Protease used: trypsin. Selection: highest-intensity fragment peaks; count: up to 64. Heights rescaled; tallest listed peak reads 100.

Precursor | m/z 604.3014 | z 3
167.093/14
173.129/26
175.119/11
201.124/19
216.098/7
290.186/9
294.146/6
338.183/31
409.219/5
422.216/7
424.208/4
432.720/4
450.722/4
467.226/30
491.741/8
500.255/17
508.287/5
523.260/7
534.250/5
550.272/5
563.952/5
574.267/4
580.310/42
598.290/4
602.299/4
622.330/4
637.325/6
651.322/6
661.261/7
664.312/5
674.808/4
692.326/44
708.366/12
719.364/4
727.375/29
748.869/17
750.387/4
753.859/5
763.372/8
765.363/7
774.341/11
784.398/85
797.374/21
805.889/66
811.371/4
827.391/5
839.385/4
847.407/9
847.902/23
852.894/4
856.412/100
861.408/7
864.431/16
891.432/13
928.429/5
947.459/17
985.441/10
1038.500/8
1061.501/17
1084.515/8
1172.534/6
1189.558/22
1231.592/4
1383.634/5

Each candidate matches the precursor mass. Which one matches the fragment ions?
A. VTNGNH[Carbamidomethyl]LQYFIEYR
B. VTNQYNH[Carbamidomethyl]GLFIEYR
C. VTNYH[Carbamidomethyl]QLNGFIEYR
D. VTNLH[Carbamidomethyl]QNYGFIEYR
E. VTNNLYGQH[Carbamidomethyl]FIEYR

Option D: VTNLH[Carbamidomethyl]QNYGFIEYR. Match counts for b and y ions: 11 for A, 11 for B, 12 for C, 21 for D and 11 for E.

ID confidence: 0.90
Marked peaks: 173.129 [a2]; 175.119 [y1]; 201.124 [b2]; 216.098 [internal-TN]; 338.183 [y2]; 422.216 [internal-NLH[Carbamidomethyl]]; 424.208 [b7-NH3^2]; 432.720 [b7^2]; 467.226 [y3]; 523.260 [internal-TNLH[Carbamidomethyl]]; 534.250 [b9-NH3^2]; 550.272 [internal-NLH[Carbamidomethyl]Q]; 580.310 [y4]; 598.290 [prec-H2O^3]; 622.330 [b5]; 692.326 [y10^2]; 727.375 [y5]; 748.869 [y11^2]; 750.387 [b6]; 784.398 [y6]; 797.374 [y12-NH3^2]; 805.889 [y12^2]; 847.407 [b7-NH3]; 847.902 [y13-NH3^2]; 856.412 [y13^2]; 864.431 [b7]; 947.459 [y7]; 1061.501 [y8]; 1084.515 [b9]; 1172.534 [y9-NH3]; 1189.558 [y9]; 1231.592 [b10]; 1383.634 [y10]